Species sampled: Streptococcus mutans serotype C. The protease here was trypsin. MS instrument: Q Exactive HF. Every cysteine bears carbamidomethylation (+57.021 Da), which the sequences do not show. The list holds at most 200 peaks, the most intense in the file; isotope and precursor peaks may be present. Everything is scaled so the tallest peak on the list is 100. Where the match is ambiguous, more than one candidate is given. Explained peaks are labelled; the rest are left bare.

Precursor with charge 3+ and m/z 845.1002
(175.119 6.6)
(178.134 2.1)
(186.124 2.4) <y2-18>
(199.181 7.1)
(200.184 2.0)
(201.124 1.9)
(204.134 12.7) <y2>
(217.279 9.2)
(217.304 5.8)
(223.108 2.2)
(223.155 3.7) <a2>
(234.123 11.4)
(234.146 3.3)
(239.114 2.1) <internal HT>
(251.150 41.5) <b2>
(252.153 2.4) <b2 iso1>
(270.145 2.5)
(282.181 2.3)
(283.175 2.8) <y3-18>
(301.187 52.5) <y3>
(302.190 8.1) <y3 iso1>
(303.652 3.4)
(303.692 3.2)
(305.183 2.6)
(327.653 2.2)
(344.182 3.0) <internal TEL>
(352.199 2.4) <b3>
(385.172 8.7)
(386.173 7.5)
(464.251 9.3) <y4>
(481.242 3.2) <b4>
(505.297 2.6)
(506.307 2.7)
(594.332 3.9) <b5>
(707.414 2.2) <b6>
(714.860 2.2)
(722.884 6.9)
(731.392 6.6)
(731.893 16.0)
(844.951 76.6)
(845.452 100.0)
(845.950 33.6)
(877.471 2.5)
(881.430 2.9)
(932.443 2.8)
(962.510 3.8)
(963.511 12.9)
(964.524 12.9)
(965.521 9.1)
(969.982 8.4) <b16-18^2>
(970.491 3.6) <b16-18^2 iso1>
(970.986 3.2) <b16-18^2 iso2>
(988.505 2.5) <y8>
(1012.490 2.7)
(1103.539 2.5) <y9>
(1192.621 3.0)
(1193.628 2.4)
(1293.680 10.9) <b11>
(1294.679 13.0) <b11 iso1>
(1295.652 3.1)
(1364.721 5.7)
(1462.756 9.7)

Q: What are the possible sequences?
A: LHTELLKEDTLHDFYTLYPGK - very high

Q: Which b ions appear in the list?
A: b2, b3, b4, b5, b6 and b11.